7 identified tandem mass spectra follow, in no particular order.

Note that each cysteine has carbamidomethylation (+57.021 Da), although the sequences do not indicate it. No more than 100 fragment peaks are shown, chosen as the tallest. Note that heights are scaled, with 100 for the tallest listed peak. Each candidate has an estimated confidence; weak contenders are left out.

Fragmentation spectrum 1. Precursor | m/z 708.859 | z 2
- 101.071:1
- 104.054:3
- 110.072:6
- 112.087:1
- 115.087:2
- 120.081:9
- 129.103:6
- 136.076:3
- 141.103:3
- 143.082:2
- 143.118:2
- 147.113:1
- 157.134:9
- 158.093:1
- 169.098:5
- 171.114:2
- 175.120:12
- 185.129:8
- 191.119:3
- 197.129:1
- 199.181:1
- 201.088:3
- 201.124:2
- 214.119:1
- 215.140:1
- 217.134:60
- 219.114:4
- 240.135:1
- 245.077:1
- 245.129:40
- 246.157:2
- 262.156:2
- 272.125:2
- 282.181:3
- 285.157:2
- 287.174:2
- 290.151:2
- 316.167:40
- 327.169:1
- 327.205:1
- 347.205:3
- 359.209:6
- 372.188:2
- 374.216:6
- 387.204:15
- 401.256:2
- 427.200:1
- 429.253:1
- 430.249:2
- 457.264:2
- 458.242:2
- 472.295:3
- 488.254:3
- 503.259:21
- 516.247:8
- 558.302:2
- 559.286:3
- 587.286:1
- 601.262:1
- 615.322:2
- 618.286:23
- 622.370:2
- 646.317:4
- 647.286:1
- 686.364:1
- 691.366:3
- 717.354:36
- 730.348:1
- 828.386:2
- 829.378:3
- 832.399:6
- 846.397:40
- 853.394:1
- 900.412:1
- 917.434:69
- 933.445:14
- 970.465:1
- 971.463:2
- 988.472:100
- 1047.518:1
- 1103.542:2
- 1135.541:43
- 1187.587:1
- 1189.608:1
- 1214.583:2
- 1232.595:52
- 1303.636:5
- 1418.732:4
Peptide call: IAPFAAEVDEQAR
How sure: 99%
Intensity explained: 85%
Backbone bonds with an ion: 12 of 12
Order taken from the database: none
Assignments: {"imm Q": 101.07, "imm R-NH3": 112.09, "AA-CO internal": 115.09, "imm F": 120.08, "AP-CO internal": 141.10, "AA internal": 143.08, "a(2)": 157.13, "y(1)-NH3": 158.09, "AP internal": 169.10, "y(1)": 175.12, "b(2)": 185.13, "FA-CO internal": 191.12, "AE internal": 201.09, "PF-CO internal": 217.13, "FA internal": 219.11, "DE internal": 245.08, "PF internal": 245.13, "y(2)": 246.16, "AAE internal": 272.13, "b(3)": 282.18, "FAA internal": 290.15, "APF internal": 316.17, "y(3)": 374.22, "APFA internal": 387.20, "a(4)": 401.26, "b(4)": 429.25, "y(4)": 503.26, "PFAAE internal": 516.25, "y(5)-NH3": 601.26, "y(5)": 618.29, "y(6)": 717.35, "y(7)-H2O": 828.39, "y(7)-NH3": 829.38, "y(7)": 846.40, "y(8)-NH3": 900.41, "y(8)": 917.43, "y(9)-H2O": 970.47, "y(9)": 988.47, "y(10)": 1135.54, "y(11)-H2O": 1214.58, "y(11)": 1232.60, "y(12)": 1303.64}

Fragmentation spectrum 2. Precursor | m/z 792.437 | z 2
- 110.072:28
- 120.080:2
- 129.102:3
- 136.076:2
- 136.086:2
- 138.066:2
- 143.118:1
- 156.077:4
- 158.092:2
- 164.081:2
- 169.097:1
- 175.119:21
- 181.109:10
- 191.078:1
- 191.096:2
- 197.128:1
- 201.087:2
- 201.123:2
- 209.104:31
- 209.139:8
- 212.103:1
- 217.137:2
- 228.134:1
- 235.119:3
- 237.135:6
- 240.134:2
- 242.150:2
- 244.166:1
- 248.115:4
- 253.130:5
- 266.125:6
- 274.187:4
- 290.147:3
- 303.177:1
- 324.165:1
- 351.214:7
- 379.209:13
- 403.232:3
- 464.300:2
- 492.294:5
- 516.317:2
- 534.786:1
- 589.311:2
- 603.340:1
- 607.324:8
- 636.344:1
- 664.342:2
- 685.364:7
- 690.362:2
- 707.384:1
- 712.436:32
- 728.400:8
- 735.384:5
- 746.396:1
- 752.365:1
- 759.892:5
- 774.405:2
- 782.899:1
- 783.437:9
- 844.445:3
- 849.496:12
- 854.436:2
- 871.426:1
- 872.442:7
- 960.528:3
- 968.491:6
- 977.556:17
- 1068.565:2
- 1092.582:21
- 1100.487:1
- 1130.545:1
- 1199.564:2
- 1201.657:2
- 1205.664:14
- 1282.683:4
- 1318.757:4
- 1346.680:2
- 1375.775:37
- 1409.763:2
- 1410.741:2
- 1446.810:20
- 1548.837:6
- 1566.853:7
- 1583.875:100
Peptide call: HAGLIDQHPVLIDR
How sure: 99%
Intensity explained: 79%
Backbone bonds with an ion: 12 of 13
Order taken from the database: P9-V10
Assignments: {"imm H": 110.07, "y(1)-NH3": 158.09, "y(1)": 175.12, "a(2)": 181.11, "b(2)-H2O": 191.10, "PV internal": 197.13, "b(2)": 209.10, "HP internal": 235.12, "AGL internal": 242.15, "b(3)-H2O": 248.12, "b(3)": 266.13, "y(2)": 290.15, "a(4)": 351.21, "b(4)": 379.21, "y(3)": 403.23, "a(5)": 464.30, "b(5)": 492.29, "y(4)": 516.32, "b(10) 2+": 534.79, "b(6)-H2O": 589.31, "y(10) 2+": 603.34, "b(6)": 607.32, "a(7)": 707.38, "y(6)": 712.44, "b(7)": 735.38, "precursor-H2O 2+": 783.44, "a(8)": 844.45, "y(7)": 849.50, "b(8)-H2O": 854.44, "b(8)": 872.44, "y(8)-NH3": 960.53, "y(8)": 977.56, "b(10)": 1068.57, "y(9)": 1092.58, "y(10)": 1205.66, "y(11)": 1318.76, "y(12)": 1375.78, "b(13)": 1409.76, "y(13)": 1446.81, "precursor": 1583.88}

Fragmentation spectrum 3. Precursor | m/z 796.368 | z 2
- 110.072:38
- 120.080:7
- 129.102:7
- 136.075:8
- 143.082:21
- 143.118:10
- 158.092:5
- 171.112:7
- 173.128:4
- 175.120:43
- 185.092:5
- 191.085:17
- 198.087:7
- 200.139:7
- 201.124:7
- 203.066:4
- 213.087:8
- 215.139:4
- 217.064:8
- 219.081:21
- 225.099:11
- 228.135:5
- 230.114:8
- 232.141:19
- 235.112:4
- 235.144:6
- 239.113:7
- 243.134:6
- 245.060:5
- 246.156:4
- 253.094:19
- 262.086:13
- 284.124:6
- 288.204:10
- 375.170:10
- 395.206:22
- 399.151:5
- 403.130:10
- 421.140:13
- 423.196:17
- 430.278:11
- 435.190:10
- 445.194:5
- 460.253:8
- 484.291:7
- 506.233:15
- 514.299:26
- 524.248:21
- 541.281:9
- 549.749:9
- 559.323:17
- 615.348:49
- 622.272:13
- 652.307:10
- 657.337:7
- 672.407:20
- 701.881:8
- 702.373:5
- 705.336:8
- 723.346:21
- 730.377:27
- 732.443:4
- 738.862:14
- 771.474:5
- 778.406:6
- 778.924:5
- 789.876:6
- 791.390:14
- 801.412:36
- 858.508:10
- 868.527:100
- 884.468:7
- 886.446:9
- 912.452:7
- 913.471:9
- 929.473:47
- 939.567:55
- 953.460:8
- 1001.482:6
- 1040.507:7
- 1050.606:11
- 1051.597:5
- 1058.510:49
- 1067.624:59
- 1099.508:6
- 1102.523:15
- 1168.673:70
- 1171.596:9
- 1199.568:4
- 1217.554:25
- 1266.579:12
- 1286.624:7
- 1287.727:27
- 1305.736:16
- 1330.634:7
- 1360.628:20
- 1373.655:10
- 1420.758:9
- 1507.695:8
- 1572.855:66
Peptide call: SMSDLEQADTPELR
How sure: 99%
Intensity explained: 26%
Backbone bonds with an ion: 11 of 13
Order taken from the database: S1-M2, P11-E12
Assignments: {"y(1)-NH3": 158.09, "y(1)": 175.12, "a(2)": 191.09, "b(2)": 219.08, "y(2)": 288.20, "b(4)-H2O": 403.13, "b(4)": 421.14, "SDLE internal": 445.19, "y(4)": 514.30, "y(5)": 615.35, "y(6)": 730.38, "y(7)": 801.41, "y(8)-NH3": 912.45, "y(8)": 929.47, "y(9)-H2O": 1040.51, "y(9)": 1058.51, "y(10)": 1171.60, "y(11)": 1286.62, "y(12)": 1373.66}

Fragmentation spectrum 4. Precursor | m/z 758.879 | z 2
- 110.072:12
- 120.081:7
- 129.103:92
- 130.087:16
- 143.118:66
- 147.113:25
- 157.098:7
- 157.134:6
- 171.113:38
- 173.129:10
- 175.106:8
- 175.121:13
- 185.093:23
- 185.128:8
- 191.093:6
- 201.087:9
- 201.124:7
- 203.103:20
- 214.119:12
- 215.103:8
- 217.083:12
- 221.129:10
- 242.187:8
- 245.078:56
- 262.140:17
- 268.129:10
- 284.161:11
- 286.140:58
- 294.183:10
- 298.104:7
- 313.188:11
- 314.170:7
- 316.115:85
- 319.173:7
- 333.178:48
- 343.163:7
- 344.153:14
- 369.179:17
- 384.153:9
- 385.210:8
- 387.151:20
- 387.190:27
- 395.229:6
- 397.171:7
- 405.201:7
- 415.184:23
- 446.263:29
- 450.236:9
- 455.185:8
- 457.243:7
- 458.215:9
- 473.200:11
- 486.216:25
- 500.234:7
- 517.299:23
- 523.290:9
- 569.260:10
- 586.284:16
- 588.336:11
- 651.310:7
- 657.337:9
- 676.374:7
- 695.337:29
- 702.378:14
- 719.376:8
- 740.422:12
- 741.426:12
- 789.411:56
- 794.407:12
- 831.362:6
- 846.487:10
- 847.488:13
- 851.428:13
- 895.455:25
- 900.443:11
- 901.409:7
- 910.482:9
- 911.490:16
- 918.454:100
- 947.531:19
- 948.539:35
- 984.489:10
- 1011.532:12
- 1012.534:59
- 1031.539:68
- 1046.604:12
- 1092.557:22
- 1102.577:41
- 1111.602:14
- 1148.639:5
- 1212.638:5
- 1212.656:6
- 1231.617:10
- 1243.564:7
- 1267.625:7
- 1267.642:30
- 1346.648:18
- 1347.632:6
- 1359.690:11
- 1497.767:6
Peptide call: AVDEAIESNAAIADK
How sure: 99%
Intensity explained: 50%
Backbone bonds with an ion: 13 of 14
Order taken from the database: A1-V2
Assignments: {"y(1)-H2O": 129.10, "y(1)-NH3": 130.09, "a(2)": 143.12, "y(1)": 147.11, "b(2)": 171.11, "y(2)": 262.14, "b(3)-H2O": 268.13, "b(3)": 286.14, "DEA-H2O internal": 298.10, "EAI internal": 314.17, "DEA internal": 316.12, "y(3)": 333.18, "a(4)": 387.19, "b(4)-H2O": 397.17, "b(4)": 415.18, "y(4)": 446.26, "b(5)": 486.22, "y(5)": 517.30, "y(6)": 588.34, "y(7)": 702.38, "y(8)": 789.41, "y(9)-H2O": 900.44, "y(9)": 918.45, "y(10)": 1031.54, "y(11)": 1102.58, "y(12)": 1231.62, "y(13)": 1346.65}

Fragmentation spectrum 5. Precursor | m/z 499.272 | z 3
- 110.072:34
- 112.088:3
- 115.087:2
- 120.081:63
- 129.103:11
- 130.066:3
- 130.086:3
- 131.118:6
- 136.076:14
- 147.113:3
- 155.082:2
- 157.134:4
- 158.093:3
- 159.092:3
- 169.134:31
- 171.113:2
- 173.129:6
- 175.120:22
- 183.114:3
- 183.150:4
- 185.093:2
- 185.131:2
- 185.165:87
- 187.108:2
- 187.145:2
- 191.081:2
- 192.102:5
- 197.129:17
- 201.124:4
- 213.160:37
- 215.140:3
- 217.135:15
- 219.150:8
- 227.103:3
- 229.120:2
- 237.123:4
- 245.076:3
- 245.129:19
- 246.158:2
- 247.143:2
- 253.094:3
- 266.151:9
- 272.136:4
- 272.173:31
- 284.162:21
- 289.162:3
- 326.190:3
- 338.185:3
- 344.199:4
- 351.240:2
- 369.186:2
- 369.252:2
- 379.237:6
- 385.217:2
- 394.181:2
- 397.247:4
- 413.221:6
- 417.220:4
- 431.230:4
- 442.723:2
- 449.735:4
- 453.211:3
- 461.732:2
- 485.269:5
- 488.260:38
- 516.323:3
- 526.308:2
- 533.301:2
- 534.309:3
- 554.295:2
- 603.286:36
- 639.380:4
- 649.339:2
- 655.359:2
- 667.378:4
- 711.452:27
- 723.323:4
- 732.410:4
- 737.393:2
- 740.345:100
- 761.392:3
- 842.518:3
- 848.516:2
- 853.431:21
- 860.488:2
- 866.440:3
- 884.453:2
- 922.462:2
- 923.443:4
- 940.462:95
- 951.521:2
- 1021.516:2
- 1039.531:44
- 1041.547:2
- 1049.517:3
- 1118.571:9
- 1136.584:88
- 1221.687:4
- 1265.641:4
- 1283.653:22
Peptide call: IVFPVSIHDAQNR
How sure: 99%
Intensity explained: 79%
Backbone bonds with an ion: 11 of 12
Order taken from the database: I1-V2
Assignments: {"imm H": 110.07, "imm R-NH3": 112.09, "imm F": 120.08, "y(1)-NH3": 158.09, "PV-CO internal": 169.13, "SI-CO internal": 173.13, "y(1)": 175.12, "SI-H2O internal": 183.11, "a(2)": 185.17, "VS internal": 187.11, "PV internal": 197.13, "SI internal": 201.12, "b(2)": 213.16, "FP-CO internal": 217.14, "VF-CO internal": 219.15, "FP internal": 245.13, "VF internal": 247.14, "HD internal": 253.09, "PVS-H2O internal": 266.15, "y(2)-NH3": 272.14, "PVS internal": 284.16, "y(2)": 289.16, "SIH internal": 338.19, "VFP internal": 344.20, "PVSI internal": 397.25, "y(3)": 417.22, "FPVS internal": 431.23, "SIHD internal": 453.21, "y(8)-H2O 2+": 461.73, "y(4)": 488.26, "PVSIH internal": 534.31, "y(5)": 603.29, "y(6)-NH3": 723.32, "y(6)": 740.35, "y(7)": 853.43, "y(8)-NH3": 923.44, "y(8)": 940.46, "y(9)-H2O": 1021.52, "y(9)": 1039.53, "y(10)-H2O": 1118.57, "y(10)": 1136.58, "y(11)-H2O": 1265.64, "y(11)": 1283.65}

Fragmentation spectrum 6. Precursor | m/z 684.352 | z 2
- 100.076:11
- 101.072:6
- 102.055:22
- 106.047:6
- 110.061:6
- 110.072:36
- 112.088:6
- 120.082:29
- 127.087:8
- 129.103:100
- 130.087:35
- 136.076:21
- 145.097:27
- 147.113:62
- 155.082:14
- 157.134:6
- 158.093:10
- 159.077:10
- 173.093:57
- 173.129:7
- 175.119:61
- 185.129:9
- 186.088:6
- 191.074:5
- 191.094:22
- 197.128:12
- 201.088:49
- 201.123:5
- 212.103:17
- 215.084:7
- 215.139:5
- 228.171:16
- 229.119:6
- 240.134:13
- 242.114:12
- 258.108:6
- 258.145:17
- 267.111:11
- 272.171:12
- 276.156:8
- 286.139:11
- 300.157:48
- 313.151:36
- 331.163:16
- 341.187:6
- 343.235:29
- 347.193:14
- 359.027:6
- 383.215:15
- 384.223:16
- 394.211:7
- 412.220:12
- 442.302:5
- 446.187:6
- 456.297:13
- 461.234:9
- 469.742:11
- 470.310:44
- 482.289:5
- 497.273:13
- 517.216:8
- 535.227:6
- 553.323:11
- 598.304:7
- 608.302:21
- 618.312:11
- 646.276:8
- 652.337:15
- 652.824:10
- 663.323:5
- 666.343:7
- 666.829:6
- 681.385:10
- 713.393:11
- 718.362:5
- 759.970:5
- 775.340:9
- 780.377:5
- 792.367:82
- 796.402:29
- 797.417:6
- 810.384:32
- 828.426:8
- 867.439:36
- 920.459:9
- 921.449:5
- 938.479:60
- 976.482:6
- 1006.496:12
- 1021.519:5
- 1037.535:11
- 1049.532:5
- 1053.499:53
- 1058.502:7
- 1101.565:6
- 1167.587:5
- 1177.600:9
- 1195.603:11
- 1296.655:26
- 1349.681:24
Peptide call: ATGTVKWFNSEK
How sure: 99%
Intensity explained: 43%
Backbone bonds with an ion: 7 of 11
Order taken from the database: G3-T4, W7-S10
Assignments: {"imm E": 102.06, "imm F": 120.08, "y(1)-H2O": 129.10, "y(1)-NH3": 130.09, "a(2)": 145.10, "y(1)": 147.11, "b(2)-H2O": 155.08, "b(2)": 173.09, "b(3)-H2O": 212.10, "y(2)-H2O": 258.15, "y(2)": 276.16, "b(4)-H2O": 313.15, "b(4)": 331.16, "b(5)-H2O": 412.22, "y(7)-NH3 2+": 461.23, "y(7) 2+": 469.74, "y(10) 2+": 598.30, "y(6)-H2O": 792.37, "y(6)": 810.38, "y(7)-H2O": 920.46, "y(7)-NH3": 921.45, "y(7)": 938.48, "y(8)": 1037.54, "y(10)-H2O": 1177.60, "y(10)": 1195.60, "y(11)": 1296.66}

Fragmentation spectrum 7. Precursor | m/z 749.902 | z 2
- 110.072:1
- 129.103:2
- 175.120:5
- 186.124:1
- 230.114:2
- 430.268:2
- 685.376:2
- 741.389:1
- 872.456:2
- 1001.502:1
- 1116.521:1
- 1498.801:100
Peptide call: LLRDEGAAAENLAR
How sure: 90%
Intensity explained: 91%
Backbone bonds with an ion: 4 of 13
Order taken from the database: L1-R3, G6-A13
Assignments: {"y(1)": 175.12, "precursor-NH3 2+": 741.39, "y(9)": 872.46, "y(10)": 1001.50, "y(11)": 1116.52, "precursor": 1498.80}

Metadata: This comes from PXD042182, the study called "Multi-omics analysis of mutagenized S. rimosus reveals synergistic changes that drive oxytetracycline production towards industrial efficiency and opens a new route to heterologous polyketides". Derived from Streptomyces rimosus subsp. rimosus. Digestion: trypsin. The mass spectrometer was Q Exactive HF. Where isotope peaks gave a fragment's charge, it was converted to its singly charged m/z.